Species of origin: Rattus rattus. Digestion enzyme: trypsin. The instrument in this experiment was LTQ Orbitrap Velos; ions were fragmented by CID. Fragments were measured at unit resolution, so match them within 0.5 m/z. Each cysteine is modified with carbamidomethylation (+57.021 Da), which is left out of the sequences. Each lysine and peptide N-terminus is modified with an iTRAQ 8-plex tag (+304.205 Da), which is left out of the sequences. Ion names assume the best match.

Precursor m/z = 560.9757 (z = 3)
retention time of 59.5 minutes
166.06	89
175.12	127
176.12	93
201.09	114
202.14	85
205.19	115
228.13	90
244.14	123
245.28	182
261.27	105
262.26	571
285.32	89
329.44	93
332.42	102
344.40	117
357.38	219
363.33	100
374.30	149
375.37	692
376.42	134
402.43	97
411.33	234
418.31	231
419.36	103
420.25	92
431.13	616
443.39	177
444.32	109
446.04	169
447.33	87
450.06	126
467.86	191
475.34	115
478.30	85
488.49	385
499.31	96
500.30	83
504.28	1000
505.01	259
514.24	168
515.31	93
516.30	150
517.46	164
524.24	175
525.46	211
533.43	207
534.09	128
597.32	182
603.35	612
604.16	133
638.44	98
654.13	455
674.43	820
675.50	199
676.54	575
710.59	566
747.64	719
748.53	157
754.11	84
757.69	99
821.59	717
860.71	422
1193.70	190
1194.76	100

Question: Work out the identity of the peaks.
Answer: y1 175.12; y2 262.26; y3 375.37; y4 488.49; y5 603.35; y6 674.43; y7 821.59; y7²⁺ 411.33; y8²⁺ 467.86; b1 418.31; b3 676.54; b4 747.64; b5 860.71; b5²⁺ 431.13; b6²⁺ 504.28; b8 1193.70; b8²⁺ 597.32; b9²⁺ 654.13; b10²⁺ 710.59; b11²⁺ 754.11; y3-H2O 357.38; y3 13C 376.42; y5 13C 604.16; y6 13C 675.50; b4 13C 748.53; b8 13C 1194.76

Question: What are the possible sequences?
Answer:
  LEEALM(+15.99)ADILSR - almost certain